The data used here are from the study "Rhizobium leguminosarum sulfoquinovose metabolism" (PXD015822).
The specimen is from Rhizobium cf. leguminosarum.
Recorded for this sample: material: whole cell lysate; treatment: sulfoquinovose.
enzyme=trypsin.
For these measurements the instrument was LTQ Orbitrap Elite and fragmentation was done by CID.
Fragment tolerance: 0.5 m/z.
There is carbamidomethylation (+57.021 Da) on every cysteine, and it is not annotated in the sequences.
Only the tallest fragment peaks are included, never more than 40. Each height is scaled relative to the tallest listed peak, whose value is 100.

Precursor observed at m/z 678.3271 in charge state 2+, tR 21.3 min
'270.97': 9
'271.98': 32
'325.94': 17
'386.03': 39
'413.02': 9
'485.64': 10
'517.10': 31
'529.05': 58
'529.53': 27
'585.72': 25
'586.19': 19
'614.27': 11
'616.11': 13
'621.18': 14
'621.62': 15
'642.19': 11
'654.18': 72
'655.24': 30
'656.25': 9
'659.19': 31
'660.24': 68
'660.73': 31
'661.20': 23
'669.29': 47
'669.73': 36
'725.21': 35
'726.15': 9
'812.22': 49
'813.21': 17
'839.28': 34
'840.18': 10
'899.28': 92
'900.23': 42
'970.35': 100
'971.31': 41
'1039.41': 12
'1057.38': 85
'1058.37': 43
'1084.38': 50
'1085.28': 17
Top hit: GGAISASSAHMNPR
Certainty: 0.99
Modified residues: none | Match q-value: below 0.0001 | Neutral mass: 1354.640 Da
What each peak is: y9 = 970.35; y8 = 899.28; y10 = 1057.38; y5 = 654.18; y10^2 = 529.05; b12 = 1084.38; y7 = 812.22; p-18^2 = 669.29; y10 13C = 1058.37; y8 13C = 900.23; y9 13C = 971.31; b5 or y3 = 386.03; y6 = 725.21; b10 = 839.28; y2 = 271.98; y4 = 517.10; y5 13C = 655.24; y11^2 = 585.72; y7 13C = 813.21; b12 13C = 1085.28; y12^2 = 621.18; y10-18 = 1039.41; b10 13C = 840.18; y9^2 or b11^2 = 485.64; y6 13C = 726.15; a4 = 270.97